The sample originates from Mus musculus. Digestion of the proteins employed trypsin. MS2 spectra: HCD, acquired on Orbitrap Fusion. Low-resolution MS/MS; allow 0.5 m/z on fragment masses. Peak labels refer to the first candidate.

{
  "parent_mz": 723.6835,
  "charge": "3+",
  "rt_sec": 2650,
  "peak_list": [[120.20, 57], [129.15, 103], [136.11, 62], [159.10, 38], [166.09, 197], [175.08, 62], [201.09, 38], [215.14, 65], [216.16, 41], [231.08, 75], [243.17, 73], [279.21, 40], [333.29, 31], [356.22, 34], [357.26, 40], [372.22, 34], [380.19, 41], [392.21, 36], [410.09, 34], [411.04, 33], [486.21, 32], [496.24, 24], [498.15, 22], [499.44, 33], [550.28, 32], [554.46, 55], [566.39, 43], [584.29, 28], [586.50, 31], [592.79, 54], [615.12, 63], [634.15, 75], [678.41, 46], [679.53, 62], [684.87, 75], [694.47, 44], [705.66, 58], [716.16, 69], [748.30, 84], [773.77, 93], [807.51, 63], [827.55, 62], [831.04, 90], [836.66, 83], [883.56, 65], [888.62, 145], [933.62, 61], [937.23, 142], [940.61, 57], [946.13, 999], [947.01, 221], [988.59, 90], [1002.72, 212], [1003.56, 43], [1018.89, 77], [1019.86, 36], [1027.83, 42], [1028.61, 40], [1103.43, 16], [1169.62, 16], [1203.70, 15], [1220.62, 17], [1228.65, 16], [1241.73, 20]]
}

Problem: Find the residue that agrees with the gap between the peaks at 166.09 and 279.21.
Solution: With a residue mass of 113.08, leucine or isoleucine (L/I) matches the gap of 113.12.

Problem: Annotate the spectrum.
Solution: 166.09 (y1), 279.21 (y2), 356.22 (b3), 566.39 (b5), 694.47 (b6), 550.28 (b9^2), 1228.65 (b10), 615.12 (b10^2), 716.16 (b12^2), 773.77 (b13^2), 831.04 (b14^2), 888.62 (b15^2), 946.13 (b16^2), 1002.72 (b17^2), 937.23 (b16-H2O^2), 120.20 (imm. F), 136.11 (imm. Y)

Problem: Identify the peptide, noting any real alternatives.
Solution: ARKPIKYLEESDDDDDLF - 0.99

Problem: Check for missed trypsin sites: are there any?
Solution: 2; cleavage was missed after R2 and K6.